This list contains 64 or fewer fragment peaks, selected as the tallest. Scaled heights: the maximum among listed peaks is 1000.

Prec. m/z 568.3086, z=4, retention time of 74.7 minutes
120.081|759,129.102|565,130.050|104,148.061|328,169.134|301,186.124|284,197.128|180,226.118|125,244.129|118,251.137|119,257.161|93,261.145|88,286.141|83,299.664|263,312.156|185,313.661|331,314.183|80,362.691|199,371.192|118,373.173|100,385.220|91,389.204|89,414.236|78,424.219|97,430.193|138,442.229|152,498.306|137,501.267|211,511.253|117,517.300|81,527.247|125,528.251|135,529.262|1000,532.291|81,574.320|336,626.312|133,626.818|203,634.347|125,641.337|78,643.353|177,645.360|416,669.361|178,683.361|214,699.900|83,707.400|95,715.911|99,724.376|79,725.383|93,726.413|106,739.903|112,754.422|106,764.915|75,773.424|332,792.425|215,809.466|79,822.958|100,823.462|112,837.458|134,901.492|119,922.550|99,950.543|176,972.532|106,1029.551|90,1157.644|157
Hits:
1) DKEGVPVDQQRLIFAGKQLE (very high, 99%)
Mods: none
Molecular formula: C100H164N28O32
Theoretical neutral mass: 2269.2066 Da
Mass error: -0.6 ppm
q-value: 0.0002
Observed mass: 2269.205 Da
Peak identities: y1 at 148.061 | y2 at 261.145 | y3 at 389.204 | y4 at 517.300 | y5 at 574.320 | y6 at 645.360 | y7 at 792.425 | y12++ at 715.911 | y13++ at 773.424 | y14++ at 822.958 | b2 at 244.129 | b3 at 373.173 | b4 at 430.193 | b5 at 529.262 | b6 at 626.312 | b6++ at 313.661 | b7 at 725.383 | b11++ at 626.818 | b12++ at 683.361 | b13++ at 739.903 | y1-H2O at 130.050 | y3-H2O at 371.192 | y12-NH3++ at 707.400 | y13-NH3++ at 764.915 | b2-H2O at 226.118 | b5-H2O at 511.253 | a5 at 501.267 | internal VP-CO at 169.134 | internal GK at 186.124 | internal VP at 197.128 | internal KQ at 257.161 | internal EGV at 286.141 | internal PVD at 312.156 | internal GKQ at 314.183 | internal AGKQ at 385.220 | internal KEGV at 414.236 | internal DQQR at 528.251 | internal PVDQQR at 724.376 | immonium F at 120.081 | y14++ M+1 at 823.462

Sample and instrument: Proteolysis was carried out with Asp-N. MS instrument: Orbitrap Exploris 480 | fragmentation: HCD.